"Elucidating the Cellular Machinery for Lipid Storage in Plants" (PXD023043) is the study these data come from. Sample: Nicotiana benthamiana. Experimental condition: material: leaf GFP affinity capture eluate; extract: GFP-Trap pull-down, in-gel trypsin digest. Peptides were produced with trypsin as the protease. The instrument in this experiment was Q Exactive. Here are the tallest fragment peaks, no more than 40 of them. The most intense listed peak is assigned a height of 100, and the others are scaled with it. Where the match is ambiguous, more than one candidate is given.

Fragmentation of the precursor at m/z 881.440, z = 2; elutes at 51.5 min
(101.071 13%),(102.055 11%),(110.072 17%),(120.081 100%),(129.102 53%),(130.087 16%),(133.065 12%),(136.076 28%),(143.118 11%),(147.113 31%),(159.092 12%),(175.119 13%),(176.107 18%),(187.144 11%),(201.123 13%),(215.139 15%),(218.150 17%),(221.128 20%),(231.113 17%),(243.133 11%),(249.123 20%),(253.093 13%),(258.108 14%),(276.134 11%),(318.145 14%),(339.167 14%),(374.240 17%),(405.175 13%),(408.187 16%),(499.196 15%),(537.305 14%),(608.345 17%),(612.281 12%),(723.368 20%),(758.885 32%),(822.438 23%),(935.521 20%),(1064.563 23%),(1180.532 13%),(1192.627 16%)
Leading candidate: FTSSFQEIVDAYGVAK
Est. probability: 0.99
Mods: none; Intensity explained: 73%; Order taken from the database: F1-T2, S3-F5, G13-V14
What each peak is: 101.071 = immonium Q; 102.055 = immonium E; 120.081 = immonium F; 129.102 = y1-H2O; 130.087 = y1-NH3; 136.076 = immonium Y; 147.113 = y1; 201.123 = y2-NH3; 215.139 = int. EI-CO; 218.150 = y2; 221.128 = a2; 231.113 = b2-H2O; 243.133 = int. EI; 249.123 = b2; 258.108 = int. QE; 276.134 = int. FQ; 318.145 = b3-H2O; 374.240 = y4; 405.175 = b4-H2O; 537.305 = y5; 608.345 = y6; 723.368 = y7; 822.438 = y8; 935.521 = y9; 1064.563 = y10; 1192.627 = y11